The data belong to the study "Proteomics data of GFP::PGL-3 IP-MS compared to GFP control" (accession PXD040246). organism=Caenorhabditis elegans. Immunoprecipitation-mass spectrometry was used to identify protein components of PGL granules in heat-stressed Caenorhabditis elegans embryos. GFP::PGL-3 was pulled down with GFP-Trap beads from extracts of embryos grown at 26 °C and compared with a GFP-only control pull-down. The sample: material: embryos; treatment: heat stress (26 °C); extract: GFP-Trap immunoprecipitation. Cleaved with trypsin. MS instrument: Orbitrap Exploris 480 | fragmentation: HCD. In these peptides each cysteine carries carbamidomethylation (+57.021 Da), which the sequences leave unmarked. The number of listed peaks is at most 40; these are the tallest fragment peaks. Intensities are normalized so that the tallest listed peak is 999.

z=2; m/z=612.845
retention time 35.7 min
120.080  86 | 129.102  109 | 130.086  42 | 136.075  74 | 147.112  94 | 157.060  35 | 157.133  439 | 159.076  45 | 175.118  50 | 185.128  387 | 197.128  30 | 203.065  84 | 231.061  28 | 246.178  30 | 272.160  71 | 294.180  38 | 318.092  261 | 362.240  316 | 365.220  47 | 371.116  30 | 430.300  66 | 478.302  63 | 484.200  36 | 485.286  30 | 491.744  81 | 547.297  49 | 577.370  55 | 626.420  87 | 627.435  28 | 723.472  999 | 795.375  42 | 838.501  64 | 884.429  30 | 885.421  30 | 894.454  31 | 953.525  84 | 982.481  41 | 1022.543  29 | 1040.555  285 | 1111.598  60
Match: LASN[Deamidated]DPPVALVK (confidence 0.99)
Modifications: deamidation on N4
Bonds covered: 9 of 11
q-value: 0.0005
From protein: Protein disulfide-isomerase (pdi-3, G5ED07)
Location: 66-77
Protein's organism: Caenorhabditis elegans
Order taken from the database: P7-V8, A9-L10
Matched peaks: 147.11 y1 +K | 246.18 y2 +V | 430.30 y4 +AL | 626.42 y6 +PV | 723.47 y7 +P | 362.24 y7++ | 838.50 y8 +D | 953.53 y9 +N[Deamidated] | 1040.56 y10 +S | 1111.60 y11 +A | 185.13 b2 +LA | 272.16 b3 +S | 129.10 y1-H2O | 130.09 y1-NH3 | 1022.54 y10-H2O | 547.30 y11-H2O++ | 484.20 b5-H2O | 157.13 a2 | 159.08 AS internal | 197.13 PV internal | 203.07 SN[Deamidated] internal | 231.06 N[Deamidated]D internal | 294.18 PPV internal | 318.09 SN[Deamidated]D internal | 478.30 PPVAL internal | 577.37 PPVALV internal